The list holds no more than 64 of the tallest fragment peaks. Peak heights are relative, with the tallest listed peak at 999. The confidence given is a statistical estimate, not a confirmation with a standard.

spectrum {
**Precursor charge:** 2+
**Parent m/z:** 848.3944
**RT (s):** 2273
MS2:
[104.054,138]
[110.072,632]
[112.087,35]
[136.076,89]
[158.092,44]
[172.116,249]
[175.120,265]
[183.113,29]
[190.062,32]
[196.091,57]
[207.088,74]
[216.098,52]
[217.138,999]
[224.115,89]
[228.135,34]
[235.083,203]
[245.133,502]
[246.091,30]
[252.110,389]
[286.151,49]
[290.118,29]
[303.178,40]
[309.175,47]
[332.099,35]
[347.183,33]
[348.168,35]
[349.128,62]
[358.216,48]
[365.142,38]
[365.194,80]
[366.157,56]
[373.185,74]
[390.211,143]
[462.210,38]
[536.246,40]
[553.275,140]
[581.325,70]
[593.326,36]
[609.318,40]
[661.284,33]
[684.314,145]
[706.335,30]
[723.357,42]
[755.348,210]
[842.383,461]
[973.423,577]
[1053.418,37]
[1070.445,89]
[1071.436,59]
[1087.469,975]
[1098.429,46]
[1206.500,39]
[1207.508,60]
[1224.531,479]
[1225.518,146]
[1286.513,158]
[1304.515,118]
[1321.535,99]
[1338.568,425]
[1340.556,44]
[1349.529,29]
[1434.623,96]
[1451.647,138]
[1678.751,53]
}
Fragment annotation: y1 +R at 175.120, y2 +Q at 303.178, y3 +S at 390.211, y4 +Y at 553.275, y5 +M at 684.314, y6 +A at 755.348, y7 +S at 842.383, y8 +M at 973.423, y9 +N at 1087.469, y10 +H at 1224.531, y11 +N at 1338.568, y12 +I at 1451.647, b2 +MI at 245.133, b3 +I at 358.216, b5 +NH at 609.318, b6 +N at 723.357, y1-NH3 at 158.092, y2-NH3 at 286.151, y3-NH3 at 373.185, y4-NH3 at 536.246, y9-NH3 at 1070.445, y10-NH3 at 1207.508, y11-NH3 at 1321.535, y12-NH3 at 1434.623, b6-NH3 at 706.335, b8-H2O 2+ at 462.210, a2 at 217.138, a5 at 581.325, int SQ at 216.098, int NH-CO at 224.115, int IN at 228.135, int NM at 246.091, int NH at 252.110, int MSA at 290.118, int INH at 365.194, imm. M at 104.054, imm. H at 110.072, imm. R-NH3 at 112.087, imm. Y at 136.076
Potential peptides: {"MIINHNMSAMYSQR": "confident"}
Formula: C70H114N22O21S3
Theoretical neutral mass: 1694.7691 Da
Error: +3.0 ppm
Cleavages seen: 12 of 13

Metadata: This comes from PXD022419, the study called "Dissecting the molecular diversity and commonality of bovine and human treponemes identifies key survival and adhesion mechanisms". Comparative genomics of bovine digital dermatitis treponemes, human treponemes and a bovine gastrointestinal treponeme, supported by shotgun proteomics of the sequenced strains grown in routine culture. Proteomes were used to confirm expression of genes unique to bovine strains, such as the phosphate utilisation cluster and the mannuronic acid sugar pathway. Sample conditions: material: cell pellet. The proteins underwent trypsin digestion. The instrument used was Q Exactive.